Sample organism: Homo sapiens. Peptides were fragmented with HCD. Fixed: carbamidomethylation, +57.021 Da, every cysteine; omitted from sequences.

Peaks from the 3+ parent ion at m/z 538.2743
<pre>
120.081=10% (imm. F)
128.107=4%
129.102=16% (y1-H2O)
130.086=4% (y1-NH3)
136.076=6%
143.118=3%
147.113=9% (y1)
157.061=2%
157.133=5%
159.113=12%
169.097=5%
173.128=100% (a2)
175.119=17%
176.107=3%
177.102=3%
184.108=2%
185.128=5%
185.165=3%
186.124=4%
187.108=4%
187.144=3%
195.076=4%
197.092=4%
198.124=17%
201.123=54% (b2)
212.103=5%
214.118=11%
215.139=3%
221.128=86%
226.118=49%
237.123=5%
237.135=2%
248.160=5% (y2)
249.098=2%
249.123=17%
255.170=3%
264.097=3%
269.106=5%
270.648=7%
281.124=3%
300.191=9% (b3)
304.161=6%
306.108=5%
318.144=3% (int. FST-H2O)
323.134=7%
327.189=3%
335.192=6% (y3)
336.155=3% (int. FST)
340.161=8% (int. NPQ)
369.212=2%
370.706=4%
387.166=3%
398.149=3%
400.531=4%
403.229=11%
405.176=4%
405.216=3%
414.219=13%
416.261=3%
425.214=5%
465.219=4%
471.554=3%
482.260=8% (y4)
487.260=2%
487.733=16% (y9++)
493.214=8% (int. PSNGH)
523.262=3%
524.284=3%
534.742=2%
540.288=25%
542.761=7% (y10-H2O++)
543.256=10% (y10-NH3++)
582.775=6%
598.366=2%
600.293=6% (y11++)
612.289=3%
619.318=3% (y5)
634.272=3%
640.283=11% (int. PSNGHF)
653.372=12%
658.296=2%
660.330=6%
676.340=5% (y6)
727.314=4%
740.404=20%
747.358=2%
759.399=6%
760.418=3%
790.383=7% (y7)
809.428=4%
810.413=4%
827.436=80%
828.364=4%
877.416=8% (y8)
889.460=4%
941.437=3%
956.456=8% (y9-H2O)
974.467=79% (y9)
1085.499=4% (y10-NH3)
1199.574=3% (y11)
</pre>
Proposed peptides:
  SLVNPQPSNGHFSTK (confidence 99%)
Mods: none
Formula: C70H109N21O23
Monoisotopic mass: 1611.8005 Da
Intensity explained: 41%
Cleavages seen: 12 of 14
Source protein: Leucine--tRNA ligase, cytoplasmic (LARS1, Q9P2J5)
Precursor neutral mass: 1611.801 Da